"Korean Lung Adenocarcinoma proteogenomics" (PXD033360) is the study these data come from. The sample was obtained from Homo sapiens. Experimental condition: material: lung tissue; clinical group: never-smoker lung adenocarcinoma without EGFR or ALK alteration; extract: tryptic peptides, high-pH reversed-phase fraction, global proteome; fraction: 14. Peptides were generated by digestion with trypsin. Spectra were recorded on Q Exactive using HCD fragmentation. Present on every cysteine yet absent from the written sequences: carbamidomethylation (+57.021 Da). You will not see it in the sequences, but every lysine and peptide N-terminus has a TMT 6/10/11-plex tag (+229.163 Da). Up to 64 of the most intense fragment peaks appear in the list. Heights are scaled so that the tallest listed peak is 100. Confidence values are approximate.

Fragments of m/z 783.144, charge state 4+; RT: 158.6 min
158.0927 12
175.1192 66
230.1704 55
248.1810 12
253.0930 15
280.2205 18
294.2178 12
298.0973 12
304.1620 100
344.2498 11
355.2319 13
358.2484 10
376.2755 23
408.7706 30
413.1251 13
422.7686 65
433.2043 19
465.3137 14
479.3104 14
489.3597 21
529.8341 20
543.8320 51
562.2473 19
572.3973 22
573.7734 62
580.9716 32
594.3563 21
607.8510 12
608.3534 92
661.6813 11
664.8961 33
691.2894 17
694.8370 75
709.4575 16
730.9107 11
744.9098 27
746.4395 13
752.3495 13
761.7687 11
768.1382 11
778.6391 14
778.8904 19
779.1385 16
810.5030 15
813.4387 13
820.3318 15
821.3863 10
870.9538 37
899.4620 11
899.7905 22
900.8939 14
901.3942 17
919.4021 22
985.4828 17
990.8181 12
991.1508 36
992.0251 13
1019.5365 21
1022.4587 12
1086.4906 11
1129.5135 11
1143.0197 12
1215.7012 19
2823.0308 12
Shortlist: no reliable match
Observed mass: 3128.547 Da